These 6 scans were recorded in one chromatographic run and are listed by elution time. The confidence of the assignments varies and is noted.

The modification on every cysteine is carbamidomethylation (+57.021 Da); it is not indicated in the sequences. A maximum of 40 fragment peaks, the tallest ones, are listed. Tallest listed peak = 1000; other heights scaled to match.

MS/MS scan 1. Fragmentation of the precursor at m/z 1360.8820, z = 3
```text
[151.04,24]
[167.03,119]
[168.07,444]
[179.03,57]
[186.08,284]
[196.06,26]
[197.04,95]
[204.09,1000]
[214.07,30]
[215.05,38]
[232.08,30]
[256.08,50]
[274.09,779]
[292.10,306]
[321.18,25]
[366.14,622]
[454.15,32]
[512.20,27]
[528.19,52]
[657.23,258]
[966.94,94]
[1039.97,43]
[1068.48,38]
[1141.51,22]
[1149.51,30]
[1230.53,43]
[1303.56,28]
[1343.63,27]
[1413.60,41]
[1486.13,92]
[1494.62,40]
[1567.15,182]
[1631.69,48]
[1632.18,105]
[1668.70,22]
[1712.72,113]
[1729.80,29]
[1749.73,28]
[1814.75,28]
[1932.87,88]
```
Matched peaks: nothing assigned
Top hit: none found

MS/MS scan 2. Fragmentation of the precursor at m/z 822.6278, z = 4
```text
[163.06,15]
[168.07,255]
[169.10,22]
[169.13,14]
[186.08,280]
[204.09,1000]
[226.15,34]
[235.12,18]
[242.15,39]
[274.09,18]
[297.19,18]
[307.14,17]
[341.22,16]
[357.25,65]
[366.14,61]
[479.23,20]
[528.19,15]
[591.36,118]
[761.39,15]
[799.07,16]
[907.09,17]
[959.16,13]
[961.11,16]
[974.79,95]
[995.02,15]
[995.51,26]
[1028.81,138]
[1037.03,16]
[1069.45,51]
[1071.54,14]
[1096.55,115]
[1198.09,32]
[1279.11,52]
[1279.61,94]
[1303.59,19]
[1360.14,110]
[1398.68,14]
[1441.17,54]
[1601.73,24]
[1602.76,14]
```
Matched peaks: 357.25: y3 +PIK, 591.36: y5 +PH, 169.10: b2 +AP, 297.19: b3 +K, 168.07: HexNAc-2H2O oxonium, 186.08: HexNAc-H2O oxonium, 204.09: HexNAc oxonium, 366.14: HexHexNAc oxonium, 528.19: Hex2HexNAc oxonium, 799.07: Y2(3+), 907.09: Y4(3+), 961.11: Y5(3+), 995.02: Y0(2+), 1096.55: Y1(2+), 1198.09: Y2(2+), 1279.11: Y3(2+), 1360.14: Y4(2+), 1441.17: Y5(2+), 226.15: internal PK, 235.12: internal PH, 1279.61: Y3(2+) iso1
Top hit: APKPVEMVENSTDPHPIK plus an N-glycan near 1298 Da; its composition is open - 0.90

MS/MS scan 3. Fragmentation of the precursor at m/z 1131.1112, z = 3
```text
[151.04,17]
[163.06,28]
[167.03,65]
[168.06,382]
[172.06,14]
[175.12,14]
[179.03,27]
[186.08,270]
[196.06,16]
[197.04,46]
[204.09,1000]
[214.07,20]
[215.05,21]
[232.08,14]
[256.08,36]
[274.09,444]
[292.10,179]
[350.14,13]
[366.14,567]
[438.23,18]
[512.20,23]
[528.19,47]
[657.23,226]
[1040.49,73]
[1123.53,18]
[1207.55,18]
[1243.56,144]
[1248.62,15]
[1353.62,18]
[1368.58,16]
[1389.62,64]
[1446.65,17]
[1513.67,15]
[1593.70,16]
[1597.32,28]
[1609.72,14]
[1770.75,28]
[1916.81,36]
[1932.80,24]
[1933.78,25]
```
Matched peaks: nothing assigned
Top hit: unidentified

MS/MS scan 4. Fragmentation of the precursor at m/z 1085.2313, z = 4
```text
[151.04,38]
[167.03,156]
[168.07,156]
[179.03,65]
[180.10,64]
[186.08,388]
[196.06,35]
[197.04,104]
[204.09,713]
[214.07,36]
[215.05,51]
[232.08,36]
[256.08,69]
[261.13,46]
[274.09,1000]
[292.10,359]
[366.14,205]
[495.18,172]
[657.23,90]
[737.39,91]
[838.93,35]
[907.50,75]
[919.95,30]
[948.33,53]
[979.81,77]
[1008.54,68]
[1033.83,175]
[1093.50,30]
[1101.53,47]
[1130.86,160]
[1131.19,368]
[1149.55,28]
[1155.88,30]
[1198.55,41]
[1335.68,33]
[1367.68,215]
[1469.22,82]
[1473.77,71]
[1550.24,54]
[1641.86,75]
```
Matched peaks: nothing assigned
Top hit: unknown

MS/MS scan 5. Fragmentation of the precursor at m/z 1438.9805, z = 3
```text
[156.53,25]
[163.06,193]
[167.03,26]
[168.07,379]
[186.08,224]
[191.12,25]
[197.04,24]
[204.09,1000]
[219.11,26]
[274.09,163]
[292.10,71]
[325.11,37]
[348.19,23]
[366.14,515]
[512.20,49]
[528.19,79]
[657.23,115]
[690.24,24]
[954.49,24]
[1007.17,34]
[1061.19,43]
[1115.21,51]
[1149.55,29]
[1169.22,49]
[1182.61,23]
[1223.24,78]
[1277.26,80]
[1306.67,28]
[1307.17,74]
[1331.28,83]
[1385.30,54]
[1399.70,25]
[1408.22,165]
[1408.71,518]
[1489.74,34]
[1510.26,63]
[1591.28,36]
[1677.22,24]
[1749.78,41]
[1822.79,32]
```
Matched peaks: nothing assigned
Top hit: unassigned

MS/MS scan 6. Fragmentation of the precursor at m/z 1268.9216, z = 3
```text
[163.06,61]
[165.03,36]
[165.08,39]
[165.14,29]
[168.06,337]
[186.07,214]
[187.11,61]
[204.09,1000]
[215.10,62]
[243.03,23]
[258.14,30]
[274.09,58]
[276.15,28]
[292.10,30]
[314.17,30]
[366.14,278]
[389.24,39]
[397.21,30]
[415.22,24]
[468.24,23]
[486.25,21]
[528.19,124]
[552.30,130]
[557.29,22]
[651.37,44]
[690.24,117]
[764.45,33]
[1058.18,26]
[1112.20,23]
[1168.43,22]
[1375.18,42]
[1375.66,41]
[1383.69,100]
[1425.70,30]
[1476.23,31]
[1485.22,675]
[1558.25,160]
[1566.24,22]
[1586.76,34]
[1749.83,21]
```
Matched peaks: 276.15: y2 +EK, 389.24: y3 +L, 552.30: y4 +Y, 651.37: y5 +V, 764.45: y6 +L, 215.10: b2 +DV, 314.17: b3 +V, 415.22: b4 +T, 486.25: b5 +A, 557.29: b6 +A, 258.14: y2-18, 397.21: b4-18, 468.24: b5-18, 187.11: a2, 168.06: HexNAc-2H2O oxonium, 186.07: HexNAc-H2O oxonium, 204.09: HexNAc oxonium, 366.14: HexHexNAc oxonium, 528.19: Hex2HexNAc oxonium, 1058.18: Y2(3+), 1112.20: Y3(3+), 1383.69: Y0(2+), 1485.22: Y1(2+), 1558.25: Y1+Fuc(2+), 1586.76: Y2(2+)
Top hit: DVVTAAGDMLKDNATEEEILVYLEK plus an N-glycan near 1038 Da; its composition is open - 0.90

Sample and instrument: Digestion of the proteins employed trypsin. Fragmentation was done with HCD.